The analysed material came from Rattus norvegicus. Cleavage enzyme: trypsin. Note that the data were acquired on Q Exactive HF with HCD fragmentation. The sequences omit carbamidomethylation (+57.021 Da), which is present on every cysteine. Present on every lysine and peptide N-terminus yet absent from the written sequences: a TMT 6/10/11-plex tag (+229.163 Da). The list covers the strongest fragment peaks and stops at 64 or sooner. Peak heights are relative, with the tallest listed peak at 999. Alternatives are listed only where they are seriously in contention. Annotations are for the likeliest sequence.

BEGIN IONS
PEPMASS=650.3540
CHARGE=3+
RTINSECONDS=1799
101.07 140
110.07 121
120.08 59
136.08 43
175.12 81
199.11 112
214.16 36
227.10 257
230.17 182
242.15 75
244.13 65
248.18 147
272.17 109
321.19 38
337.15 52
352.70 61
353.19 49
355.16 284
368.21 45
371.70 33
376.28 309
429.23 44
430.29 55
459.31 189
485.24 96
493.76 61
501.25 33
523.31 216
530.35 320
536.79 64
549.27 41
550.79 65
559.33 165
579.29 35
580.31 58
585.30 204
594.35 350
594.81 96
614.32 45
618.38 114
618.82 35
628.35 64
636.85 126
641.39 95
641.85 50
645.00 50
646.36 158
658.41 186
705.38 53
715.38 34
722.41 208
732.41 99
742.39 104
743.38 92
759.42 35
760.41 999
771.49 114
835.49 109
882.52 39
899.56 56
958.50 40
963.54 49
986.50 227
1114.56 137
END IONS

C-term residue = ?
Lysine (K)

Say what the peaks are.
y1 +K = 376.28; y2 +M[Oxidation] = 523.31; y3 +A = 594.35; y4 +Q = 722.41; y5 +L = 835.49; y6 +Q = 963.54; b2 +SL = 430.29; b3 +E = 559.33; b4 +S = 646.36; b5 +N = 760.41; b7 +PE = 986.50; b8 +Q = 1114.56; y2-CH4SO = 459.31; y3-CH4SO = 530.35; y4-CH4SO = 658.41; y4-NH3 = 705.38; y4-NH3++ = 353.19; y5-CH4SO = 771.49; b4-H2O = 628.35; b5-H2O = 742.39; b5-NH3 = 743.38; a5 = 732.41; a7 = 958.50; int PE-CO = 199.11; int QL-CO = 214.16; int PE = 227.10; int QL = 242.15; int PEQ-H2O = 337.15; int PEQ = 355.16; immonium Q = 101.07; intact tag = 230.17

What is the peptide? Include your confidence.
1. SLESNPEQLQAM[Oxidation]K, firm, 99%

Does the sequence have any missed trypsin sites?
Missed cleavages: none.

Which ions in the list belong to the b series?
b2, b3, b4, b5, b7 and b8.